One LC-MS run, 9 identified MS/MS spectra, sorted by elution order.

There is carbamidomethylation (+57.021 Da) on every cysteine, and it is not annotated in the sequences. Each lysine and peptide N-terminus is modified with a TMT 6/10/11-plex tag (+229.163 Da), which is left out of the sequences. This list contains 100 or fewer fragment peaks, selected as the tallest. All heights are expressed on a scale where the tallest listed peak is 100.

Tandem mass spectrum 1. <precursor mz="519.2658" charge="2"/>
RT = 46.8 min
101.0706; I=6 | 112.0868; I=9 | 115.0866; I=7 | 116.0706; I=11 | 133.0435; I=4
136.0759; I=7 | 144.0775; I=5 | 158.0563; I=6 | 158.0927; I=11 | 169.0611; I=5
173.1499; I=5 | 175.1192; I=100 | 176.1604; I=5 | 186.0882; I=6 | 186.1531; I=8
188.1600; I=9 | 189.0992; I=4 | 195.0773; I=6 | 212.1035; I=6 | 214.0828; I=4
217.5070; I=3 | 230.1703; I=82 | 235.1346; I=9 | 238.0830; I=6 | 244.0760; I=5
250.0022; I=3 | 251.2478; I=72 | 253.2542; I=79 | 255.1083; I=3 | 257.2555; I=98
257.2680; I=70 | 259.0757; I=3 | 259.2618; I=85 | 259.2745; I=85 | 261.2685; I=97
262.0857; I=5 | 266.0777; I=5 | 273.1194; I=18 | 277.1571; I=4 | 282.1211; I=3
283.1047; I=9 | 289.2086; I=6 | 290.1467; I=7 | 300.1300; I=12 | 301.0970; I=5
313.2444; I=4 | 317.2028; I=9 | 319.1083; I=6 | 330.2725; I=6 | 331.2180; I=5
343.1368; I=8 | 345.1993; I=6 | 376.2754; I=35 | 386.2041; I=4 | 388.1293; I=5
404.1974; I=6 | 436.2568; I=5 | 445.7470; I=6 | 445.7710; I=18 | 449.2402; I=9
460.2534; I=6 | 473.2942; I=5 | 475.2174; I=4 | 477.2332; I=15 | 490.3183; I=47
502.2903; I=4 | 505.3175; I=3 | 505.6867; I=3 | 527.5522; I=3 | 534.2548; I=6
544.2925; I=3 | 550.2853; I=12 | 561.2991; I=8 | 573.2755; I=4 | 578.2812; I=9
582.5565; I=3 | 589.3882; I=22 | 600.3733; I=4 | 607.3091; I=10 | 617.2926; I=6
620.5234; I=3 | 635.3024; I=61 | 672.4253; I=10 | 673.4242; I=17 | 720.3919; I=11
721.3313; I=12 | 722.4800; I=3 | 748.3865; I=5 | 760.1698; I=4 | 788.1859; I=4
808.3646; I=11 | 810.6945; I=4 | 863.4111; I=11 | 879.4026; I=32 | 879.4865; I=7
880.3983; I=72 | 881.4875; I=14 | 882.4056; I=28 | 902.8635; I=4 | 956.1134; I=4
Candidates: {"SCTGIDR": "99%"}
Elemental formula: C38[13C]4H73N12[15N]O15S
Mass error: -0.4 ppm
Residues whose order the peaks leave open: none
What each peak is:
  175.1192 y1
  230.1703 cleaved tag
  635.3024 b4
  273.1194 y2-NH3
  477.2332 b2
  550.2853 a3
  721.3313 y6
  720.3919 a5
  863.4111 b6
  158.0927 y1-NH3
  607.3091 a4
  112.0868 immonium R-NH3
  578.2812 b3
  449.2402 a2
  317.2028 b1
  561.2991 y5
  290.1467 y2
  617.2926 b4-H2O
  460.2534 y4
  289.2086 a1
  748.3865 b5
  386.2041 y3-NH3
  133.0435 immonium C(cam)

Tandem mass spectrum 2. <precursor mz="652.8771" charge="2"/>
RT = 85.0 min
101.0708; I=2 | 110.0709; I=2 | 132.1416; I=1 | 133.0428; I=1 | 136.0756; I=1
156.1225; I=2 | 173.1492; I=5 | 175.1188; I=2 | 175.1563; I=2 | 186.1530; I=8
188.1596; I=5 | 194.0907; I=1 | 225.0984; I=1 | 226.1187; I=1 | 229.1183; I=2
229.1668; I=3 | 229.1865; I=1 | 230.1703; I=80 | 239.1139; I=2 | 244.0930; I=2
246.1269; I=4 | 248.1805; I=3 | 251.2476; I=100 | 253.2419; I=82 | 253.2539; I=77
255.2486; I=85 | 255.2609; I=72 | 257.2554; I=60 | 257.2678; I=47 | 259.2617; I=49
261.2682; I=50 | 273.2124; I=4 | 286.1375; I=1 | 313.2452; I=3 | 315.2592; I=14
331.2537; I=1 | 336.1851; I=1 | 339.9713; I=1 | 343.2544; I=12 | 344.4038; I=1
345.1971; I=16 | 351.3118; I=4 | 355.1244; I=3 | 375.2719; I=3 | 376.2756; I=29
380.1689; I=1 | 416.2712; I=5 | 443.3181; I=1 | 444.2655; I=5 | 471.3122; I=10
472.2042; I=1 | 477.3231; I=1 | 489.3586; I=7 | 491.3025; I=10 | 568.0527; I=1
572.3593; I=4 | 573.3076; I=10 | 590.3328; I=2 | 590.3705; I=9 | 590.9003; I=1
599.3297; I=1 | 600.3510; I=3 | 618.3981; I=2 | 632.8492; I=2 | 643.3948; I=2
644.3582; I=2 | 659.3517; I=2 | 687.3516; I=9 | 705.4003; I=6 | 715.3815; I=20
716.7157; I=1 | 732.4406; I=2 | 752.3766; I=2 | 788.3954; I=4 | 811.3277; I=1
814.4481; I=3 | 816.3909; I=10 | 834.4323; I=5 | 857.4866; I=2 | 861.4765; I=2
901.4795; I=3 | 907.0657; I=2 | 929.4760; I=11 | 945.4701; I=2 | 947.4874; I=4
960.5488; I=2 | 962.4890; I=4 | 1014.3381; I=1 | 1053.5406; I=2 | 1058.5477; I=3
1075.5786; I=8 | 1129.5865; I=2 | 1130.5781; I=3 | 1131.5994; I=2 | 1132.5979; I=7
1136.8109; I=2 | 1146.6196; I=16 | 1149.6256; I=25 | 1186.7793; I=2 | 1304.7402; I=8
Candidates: {"LQEDVDK": "90%"}
Elemental formula: C51[13C]8H99N11[15N]2O19
Mass error: +0.6 ppm
Residues whose order the peaks leave open: none
What each peak is:
  230.1703 cleaved tag
  376.2756 y1
  715.3815 b4
  315.2592 a1
  343.2544 b1
  929.4760 b6
  491.3025 y2
  471.3122 b2
  590.3705 y3
  1304.7402 prec
  705.4003 y4
  834.4323 y5
  962.4890 y6
  572.3593 a3
  901.4795 a6
  600.3510 b3
  814.4481 b5
  101.0708 immonium Q
  945.4701 y6-NH3
  644.3582 prec-NH3²⁺
  443.3181 a2

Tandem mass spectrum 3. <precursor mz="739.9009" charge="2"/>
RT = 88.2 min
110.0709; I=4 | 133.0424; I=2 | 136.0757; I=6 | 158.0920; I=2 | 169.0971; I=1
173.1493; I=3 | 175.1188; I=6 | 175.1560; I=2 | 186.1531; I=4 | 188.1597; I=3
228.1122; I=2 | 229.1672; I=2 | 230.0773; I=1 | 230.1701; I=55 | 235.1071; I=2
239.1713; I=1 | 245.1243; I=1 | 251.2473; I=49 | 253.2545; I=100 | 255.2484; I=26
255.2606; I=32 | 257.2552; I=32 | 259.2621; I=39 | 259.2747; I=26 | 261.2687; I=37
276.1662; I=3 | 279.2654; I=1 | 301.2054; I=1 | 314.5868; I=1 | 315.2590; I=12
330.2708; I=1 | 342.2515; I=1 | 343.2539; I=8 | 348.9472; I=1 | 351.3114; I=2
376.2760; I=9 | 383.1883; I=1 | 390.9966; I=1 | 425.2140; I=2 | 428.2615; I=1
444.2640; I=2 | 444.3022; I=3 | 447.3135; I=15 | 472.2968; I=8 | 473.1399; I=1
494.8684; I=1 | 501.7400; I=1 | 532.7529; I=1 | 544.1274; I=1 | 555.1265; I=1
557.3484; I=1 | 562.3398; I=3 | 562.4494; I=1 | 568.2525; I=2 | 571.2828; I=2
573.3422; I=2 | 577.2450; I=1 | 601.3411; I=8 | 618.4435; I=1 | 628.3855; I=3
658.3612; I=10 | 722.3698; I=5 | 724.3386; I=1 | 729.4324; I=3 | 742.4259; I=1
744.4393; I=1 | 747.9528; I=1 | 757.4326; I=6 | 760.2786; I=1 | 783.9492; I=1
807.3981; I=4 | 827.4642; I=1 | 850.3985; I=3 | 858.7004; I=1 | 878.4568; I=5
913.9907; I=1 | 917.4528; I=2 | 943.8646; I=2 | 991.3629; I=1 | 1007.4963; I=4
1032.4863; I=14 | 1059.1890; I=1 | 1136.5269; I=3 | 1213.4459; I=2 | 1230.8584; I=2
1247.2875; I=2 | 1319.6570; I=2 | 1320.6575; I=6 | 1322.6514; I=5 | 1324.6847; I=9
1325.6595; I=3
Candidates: {"IEEGVCDAK": "99%"}
Elemental formula: C57[13C]8H109N13[15N]2O21S
Mass error: +1.4 ppm
Protein: Urease (MGAL_10B044360, A0A8B6FSD2)
Species: Mytilus galloprovincialis
Residues whose order the peaks leave open: none
What each peak is:
  230.1701 cleaved tag
  447.3135 y2
  1032.4863 b7
  315.2590 a1
  658.3612 b4
  376.2760 y1
  343.2539 b1
  472.2968 b2
  601.3411 b3
  757.4326 b5
  722.3698 y4
  878.4568 y6
  1007.4963 y7
  729.4324 a5
  444.3022 a2
  562.3398 y3
  133.0424 immonium C(cam)
  917.4528 b6
  573.3422 a3

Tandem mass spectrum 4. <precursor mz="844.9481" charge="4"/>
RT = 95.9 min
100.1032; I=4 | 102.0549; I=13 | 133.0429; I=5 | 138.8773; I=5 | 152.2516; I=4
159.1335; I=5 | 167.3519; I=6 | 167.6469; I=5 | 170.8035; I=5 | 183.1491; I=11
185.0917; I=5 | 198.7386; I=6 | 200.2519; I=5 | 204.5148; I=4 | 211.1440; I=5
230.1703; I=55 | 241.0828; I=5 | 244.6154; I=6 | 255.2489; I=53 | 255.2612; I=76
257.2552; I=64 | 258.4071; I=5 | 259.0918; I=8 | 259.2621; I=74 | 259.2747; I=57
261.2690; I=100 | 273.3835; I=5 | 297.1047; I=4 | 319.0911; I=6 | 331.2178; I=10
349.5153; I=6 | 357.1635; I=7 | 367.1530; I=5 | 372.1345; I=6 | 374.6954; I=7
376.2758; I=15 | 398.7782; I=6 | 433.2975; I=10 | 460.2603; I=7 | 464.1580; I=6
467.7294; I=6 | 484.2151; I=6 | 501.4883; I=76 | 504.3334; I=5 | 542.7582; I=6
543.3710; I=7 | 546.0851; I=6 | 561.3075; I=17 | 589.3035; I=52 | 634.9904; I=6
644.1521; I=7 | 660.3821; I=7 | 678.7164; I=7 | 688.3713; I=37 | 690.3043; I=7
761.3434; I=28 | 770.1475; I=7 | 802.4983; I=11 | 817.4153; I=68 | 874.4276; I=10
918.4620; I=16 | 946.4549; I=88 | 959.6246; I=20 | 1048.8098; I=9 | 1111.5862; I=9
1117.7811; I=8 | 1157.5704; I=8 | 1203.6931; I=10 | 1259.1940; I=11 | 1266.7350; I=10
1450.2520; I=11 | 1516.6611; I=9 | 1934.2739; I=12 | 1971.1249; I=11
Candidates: {"TEEVEEPIEDDEATKDEPEKK": "90%"}
Elemental formula: C134[13C]16H242N28[15N]4O54
Mass error: +1.2 ppm
Residues whose order the peaks leave open: P7-K15, D16-E17, P18-K20
What each peak is:
  946.4549 b6
  817.4153 b5
  230.1703 cleaved tag
  589.3035 b3
  688.3713 b4
  959.6246 y4
  561.3075 a3
  918.4620 a6
  376.2758 y1
  102.0549 immonium E
  1450.2520 y19-H2O²⁺
  331.2178 b1
  1203.6931 y6
  460.2603 b2
Probably co-isolated: CDNAALPNCDCNDDYAGK [z=3] - y2 433.2975, y3 504.3334, b4 690.3043, b5 761.3434, b6 874.4276

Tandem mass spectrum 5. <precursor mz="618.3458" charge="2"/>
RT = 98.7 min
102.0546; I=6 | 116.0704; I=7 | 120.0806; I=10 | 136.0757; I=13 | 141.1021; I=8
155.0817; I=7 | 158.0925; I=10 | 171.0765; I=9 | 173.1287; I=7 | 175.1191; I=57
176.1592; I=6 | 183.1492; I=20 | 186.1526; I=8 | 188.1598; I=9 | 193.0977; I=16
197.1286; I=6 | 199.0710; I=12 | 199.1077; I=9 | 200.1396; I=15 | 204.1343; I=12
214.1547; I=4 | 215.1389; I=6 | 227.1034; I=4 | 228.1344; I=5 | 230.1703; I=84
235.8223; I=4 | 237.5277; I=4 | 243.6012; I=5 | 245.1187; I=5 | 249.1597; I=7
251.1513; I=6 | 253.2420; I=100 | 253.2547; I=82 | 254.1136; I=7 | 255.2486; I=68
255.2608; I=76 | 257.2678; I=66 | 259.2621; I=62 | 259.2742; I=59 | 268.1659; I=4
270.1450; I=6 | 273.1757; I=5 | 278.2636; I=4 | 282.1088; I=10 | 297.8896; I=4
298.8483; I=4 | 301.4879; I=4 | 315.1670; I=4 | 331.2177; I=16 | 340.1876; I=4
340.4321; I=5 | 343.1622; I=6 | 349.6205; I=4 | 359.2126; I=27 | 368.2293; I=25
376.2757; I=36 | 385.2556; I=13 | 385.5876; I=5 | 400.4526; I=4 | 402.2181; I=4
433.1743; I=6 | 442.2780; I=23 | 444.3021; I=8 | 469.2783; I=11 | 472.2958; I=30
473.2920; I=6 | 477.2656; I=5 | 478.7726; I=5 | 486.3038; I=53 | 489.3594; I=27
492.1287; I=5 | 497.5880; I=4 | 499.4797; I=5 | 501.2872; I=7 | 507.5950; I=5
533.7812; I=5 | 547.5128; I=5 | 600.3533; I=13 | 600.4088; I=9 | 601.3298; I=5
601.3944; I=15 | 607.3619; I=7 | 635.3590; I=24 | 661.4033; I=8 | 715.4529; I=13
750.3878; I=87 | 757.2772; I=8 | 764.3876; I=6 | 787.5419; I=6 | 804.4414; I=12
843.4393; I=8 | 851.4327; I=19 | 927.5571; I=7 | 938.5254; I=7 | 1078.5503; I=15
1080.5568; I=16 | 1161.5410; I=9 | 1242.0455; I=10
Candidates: {"ELYDTPIR": "99%"}
Elemental formula: C53[13C]4H91N12[15N]O17
Mass error: +0.8 ppm
Protein: Protein odr-4 homolog (MGAL_10B011849, A0A8B6DZU3)
Species: Mytilus galloprovincialis
Residues whose order the peaks leave open: P6-I7
What each peak is:
  750.3878 b4
  230.1703 cleaved tag
  175.1191 y1
  486.3038 y4
  472.2958 b2
  359.2126 b1
  368.2293 y3-NH3
  635.3590 b3
  851.4327 b5
  331.2177 a1
  385.2556 y3
  136.0757 immonium Y
  469.2783 y4-NH3
  158.0925 y1-NH3
  444.3021 a2
  607.3619 a3
  102.0546 immonium E
  764.3876 y6
  601.3298 y5

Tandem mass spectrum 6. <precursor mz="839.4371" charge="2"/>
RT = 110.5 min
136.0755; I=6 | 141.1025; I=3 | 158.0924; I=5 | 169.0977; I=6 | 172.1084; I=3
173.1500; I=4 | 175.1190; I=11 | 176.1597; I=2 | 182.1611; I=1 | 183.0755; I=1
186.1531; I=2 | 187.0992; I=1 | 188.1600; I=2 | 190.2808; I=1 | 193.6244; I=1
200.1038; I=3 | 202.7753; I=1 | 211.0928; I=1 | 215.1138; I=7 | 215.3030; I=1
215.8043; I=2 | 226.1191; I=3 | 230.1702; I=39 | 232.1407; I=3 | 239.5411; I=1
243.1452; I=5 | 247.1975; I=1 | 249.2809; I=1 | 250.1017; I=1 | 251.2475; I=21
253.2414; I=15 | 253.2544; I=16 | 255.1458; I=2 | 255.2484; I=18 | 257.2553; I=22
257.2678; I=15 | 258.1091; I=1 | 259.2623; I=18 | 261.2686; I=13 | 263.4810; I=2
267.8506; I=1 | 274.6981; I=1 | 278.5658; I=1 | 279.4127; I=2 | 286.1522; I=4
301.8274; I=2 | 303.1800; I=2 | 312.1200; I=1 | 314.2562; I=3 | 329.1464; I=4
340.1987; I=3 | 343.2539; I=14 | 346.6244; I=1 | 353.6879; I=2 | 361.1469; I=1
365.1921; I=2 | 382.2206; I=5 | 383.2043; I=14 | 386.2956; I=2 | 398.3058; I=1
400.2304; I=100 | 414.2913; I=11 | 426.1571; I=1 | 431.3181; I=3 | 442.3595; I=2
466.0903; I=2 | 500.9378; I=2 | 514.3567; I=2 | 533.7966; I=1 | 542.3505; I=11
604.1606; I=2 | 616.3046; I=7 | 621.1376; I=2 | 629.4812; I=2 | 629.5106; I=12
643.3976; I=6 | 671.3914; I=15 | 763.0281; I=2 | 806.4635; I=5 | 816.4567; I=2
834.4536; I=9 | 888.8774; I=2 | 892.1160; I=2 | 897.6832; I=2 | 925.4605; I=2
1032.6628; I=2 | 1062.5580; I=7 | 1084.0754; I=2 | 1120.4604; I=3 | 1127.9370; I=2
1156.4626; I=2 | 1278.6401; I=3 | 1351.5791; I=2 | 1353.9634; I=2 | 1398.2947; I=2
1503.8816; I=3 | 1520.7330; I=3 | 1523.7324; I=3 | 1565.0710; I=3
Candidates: {"LAQEYIDTDPAGR": "99%"}
Elemental formula: C70[13C]4H117N18[15N]O25
Mass error: +1.4 ppm
Residues whose order the peaks leave open: I6-D7, T8-D9
What each peak is:
  400.2304 y4
  230.1702 cleaved tag
  671.3914 b4
  383.2043 y4-NH3
  343.2539 b1
  542.3505 b3
  175.1190 y1
  414.2913 b2
  834.4536 b5
  1062.5580 b7
  616.3046 y6
  215.1138 y2-NH3
  169.0977 int PA
  643.3976 a4
  136.0755 immonium Y
  158.0924 y1-NH3
  382.2206 y4-H2O
  806.4635 a5
  329.1464 int AQE
  286.1522 y3-NH3
  1278.6401 b9
  141.1025 int PA-CO
  232.1407 y2
  226.1191 int PAG
  172.1084 int AQ-CO
  200.1038 int AQ
  514.3567 a3
  386.2956 a2
  303.1800 y3
  258.1091 int QE

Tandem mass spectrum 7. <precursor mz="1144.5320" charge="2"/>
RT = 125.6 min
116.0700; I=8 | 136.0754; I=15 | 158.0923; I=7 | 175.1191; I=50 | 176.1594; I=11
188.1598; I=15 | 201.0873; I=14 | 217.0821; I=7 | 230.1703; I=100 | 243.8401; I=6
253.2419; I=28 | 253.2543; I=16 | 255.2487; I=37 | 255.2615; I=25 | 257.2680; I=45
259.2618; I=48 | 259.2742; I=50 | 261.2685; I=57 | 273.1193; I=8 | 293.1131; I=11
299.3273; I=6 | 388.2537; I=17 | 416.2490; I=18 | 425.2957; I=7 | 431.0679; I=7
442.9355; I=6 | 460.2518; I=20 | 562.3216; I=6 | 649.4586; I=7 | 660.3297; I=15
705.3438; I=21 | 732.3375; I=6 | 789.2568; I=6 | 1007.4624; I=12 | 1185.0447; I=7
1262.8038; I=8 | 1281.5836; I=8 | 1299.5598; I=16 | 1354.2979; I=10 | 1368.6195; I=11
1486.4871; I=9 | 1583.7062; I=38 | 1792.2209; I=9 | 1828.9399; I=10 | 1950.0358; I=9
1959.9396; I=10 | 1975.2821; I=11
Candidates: {"WSSDGTGSYELSEAEAVDR": "90%"}
Elemental formula: C94[13C]4H147N24[15N]O38
Mass error: +2.2 ppm
Residues whose order the peaks leave open: S2-D4, G5-G7, Y9-E10, L11-E13, A14-E15, A16-D18
What each peak is:
  230.1703 cleaved tag
  175.1191 y1
  1583.7062 y15
  705.3438 b4
  460.2518 y4
  416.2490 b1
  388.2537 a1
  1299.5598 b10
  136.0754 immonium Y
  660.3297 y6
  1007.4624 b8
  1368.6195 y12
  273.1193 y2-NH3
  1281.5836 y11
  158.0923 y1-NH3
  562.3216 a3

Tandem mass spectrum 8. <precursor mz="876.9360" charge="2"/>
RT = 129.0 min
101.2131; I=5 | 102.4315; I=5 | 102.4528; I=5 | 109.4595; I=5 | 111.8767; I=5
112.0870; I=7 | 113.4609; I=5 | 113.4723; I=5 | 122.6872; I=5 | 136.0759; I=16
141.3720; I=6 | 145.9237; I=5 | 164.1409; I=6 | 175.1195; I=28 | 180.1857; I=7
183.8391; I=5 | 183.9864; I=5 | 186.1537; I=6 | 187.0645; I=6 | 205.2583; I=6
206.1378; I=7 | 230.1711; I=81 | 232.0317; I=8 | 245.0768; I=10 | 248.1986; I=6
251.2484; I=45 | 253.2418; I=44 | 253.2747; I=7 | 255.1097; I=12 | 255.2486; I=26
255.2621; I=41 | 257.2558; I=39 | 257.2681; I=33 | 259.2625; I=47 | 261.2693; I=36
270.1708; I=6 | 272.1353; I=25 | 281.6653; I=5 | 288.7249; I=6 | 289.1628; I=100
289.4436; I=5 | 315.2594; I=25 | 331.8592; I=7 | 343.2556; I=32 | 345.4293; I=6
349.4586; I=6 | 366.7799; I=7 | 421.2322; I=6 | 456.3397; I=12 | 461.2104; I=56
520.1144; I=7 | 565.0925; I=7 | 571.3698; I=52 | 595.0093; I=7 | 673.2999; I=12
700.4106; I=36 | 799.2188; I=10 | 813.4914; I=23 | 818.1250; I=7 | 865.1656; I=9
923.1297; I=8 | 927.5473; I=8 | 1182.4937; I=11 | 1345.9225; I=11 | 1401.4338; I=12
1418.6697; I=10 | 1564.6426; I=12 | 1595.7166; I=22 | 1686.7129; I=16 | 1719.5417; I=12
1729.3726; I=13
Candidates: {"LIDELNSYDGDNR": "99%"}
Elemental formula: C71[13C]4H118N19[15N]O28
Mass error: +2.6 ppm
Protein: CD109 antigen (MGAL_10B009140, A0A8B6GYA0)
Species: Mytilus galloprovincialis
Residues whose order the peaks leave open: S7-D9, G10-D11
What each peak is:
  289.1628 y2
  230.1711 cleaved tag
  461.2104 y4
  571.3698 b3
  700.4106 b4
  343.2556 b1
  175.1195 y1
  315.2594 a1
  272.1353 y2-NH3
  813.4914 b5
  136.0759 immonium Y
  456.3397 b2
  1182.4937 y10
  927.5473 b6
  112.0870 immonium R-NH3

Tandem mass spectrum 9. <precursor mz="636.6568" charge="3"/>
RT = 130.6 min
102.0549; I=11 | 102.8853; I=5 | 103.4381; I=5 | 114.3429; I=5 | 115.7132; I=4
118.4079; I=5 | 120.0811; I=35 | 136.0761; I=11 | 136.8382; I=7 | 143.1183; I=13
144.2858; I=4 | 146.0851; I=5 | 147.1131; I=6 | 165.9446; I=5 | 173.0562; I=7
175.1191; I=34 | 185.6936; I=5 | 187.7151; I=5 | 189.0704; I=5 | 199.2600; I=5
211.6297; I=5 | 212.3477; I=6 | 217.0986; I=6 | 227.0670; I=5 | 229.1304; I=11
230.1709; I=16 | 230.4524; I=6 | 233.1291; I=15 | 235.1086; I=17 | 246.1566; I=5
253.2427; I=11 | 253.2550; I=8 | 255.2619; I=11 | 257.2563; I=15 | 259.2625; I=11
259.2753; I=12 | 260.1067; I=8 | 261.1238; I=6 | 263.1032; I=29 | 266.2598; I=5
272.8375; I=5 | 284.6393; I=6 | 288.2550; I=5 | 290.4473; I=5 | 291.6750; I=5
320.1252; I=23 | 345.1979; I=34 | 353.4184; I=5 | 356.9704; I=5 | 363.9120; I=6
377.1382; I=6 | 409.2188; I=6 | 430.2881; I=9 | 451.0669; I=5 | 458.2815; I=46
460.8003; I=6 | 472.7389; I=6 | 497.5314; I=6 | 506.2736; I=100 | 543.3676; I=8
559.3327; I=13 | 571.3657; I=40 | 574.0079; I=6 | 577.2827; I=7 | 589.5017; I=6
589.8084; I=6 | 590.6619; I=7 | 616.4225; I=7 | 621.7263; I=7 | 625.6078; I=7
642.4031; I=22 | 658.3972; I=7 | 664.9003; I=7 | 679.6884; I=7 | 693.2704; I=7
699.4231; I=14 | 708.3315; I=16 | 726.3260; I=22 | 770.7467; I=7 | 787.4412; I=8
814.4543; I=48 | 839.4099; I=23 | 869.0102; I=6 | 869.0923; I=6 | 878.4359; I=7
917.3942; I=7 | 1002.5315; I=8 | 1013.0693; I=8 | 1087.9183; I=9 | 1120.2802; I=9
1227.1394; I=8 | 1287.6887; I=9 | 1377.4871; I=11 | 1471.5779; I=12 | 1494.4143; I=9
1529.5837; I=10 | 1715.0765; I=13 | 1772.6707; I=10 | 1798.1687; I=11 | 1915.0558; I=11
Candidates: {"DLLAGDESGLSDPYAR": "99%"}
Elemental formula: C79[13C]4H131N20[15N]O30
Mass error: +0.5 ppm
Protein: C2 domain-containing protein (MGAL_10B067015, A0A8B6FZ76)
Species: Mytilus galloprovincialis
Residues whose order the peaks leave open: E7-S8, G9-L10, S11-D12
What each peak is:
  506.2736 y4
  814.4543 b6
  458.2815 b2
  571.3657 b3
  345.1979 b1
  175.1191 y1
  642.4031 b4
  708.3315 y6
  230.1709 cleaved tag
  699.4231 b5
  102.0549 immonium E
  136.0761 immonium Y
  229.1304 y2-NH3
  430.2881 a2
  543.3676 a3
  878.4359 y8
  409.2188 y3
  246.1566 y2

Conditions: Species sampled: Mytilus galloprovincialis. Sample details: material: oocytes; multiplexed conditions: seawater control, DMSO 1.5 M, ethylene glycol 1.5 M, each cryoprotectant with flash freezing or monitored slow freezing; fraction: 2. Proteins were subjected to digestion with trypsin. Instrument of acquisition: LTQ Orbitrap Elite.